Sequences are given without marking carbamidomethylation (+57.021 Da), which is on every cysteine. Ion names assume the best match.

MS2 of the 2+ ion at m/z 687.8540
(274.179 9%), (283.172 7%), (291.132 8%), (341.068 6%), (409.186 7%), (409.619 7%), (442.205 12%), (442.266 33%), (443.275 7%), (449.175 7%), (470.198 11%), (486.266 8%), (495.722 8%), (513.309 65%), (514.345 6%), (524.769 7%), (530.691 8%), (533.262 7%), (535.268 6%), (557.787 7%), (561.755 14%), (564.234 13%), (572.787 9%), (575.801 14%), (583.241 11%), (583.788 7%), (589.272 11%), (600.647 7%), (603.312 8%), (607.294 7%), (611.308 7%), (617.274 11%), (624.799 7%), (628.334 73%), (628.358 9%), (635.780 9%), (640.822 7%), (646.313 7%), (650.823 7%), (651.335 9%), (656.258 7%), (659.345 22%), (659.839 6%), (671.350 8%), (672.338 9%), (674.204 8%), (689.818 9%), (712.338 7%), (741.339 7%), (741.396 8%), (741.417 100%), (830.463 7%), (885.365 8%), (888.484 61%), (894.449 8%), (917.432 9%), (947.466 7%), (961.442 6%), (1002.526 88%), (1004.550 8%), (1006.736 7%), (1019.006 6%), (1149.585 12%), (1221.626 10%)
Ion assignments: 513.309 (y5), 628.334 (y6 +D), 741.417 (y7 +L), 888.484 (y8 +F), 1002.526 (y9 +N), 1149.585 (y10 +F), 659.345 (y12(2+) +PA), 611.308 (y6-17), 470.198 (b5-17)
Shortlist:
#1 GPAFNFLDAPAVR (confidence 0.99)
Chemical formula: C64H95N17O17
Theoretical neutral mass: 1373.7092 Da
Error: -11.4 ppm
Bond coverage: 7 of 12
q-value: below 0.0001
Precursor neutral mass: 1373.693 Da

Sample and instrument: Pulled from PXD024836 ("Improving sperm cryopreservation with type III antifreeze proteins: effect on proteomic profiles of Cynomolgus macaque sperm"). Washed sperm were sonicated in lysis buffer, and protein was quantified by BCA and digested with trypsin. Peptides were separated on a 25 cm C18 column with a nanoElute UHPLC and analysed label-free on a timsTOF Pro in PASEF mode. Proteins were proteolysed with trypsin. These spectra were measured on timsTOF Pro.